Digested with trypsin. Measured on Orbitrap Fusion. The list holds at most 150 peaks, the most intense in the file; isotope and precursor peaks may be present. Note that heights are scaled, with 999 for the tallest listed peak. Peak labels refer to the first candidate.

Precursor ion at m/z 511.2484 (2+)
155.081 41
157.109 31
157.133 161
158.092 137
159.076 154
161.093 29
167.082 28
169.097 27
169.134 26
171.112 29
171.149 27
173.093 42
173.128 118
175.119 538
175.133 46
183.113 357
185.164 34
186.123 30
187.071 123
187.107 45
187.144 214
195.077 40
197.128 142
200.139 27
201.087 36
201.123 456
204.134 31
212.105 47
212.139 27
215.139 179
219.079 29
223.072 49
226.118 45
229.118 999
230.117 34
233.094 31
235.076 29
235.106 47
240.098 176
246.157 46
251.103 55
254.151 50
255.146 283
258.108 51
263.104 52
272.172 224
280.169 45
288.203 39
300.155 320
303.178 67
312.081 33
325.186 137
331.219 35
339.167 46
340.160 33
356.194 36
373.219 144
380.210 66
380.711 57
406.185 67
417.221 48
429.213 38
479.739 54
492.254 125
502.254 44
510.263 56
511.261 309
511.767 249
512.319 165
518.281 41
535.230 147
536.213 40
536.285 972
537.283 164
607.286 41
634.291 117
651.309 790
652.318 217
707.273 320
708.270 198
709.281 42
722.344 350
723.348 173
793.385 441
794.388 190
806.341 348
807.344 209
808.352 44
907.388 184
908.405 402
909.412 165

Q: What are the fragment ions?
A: 157.109 y_1-H2O, 158.092 y_1-NH3, 159.076 internal DA-CO, 175.119 y_1, 187.071 internal DA, 201.123 a_2, 229.118 b_2, 255.146 y_2-NH3, 258.108 internal DAA, 272.172 y_2, 300.155 b_3, 356.194 y_3-NH3, 373.219 y_3, 536.285 y_4, 537.283 y_4 isotope, 651.309 y_5, 652.318 y_5 isotope, 722.344 y_6, 723.348 y_6 isotope, 793.385 y_7, 794.388 y_7 isotope, 908.405 y_8, 909.412 y_8 isotope

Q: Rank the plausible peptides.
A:
1. LDAAN(+0.98)YTPR: confident

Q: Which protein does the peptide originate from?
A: Large ribosomal subunit protein uL5 (rplE, Q5LW46, Ruegeria pomeroyi), residues 2 to 10.

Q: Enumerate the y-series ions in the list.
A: y1, y2, y3, y4, y5, y6, y7 and y8.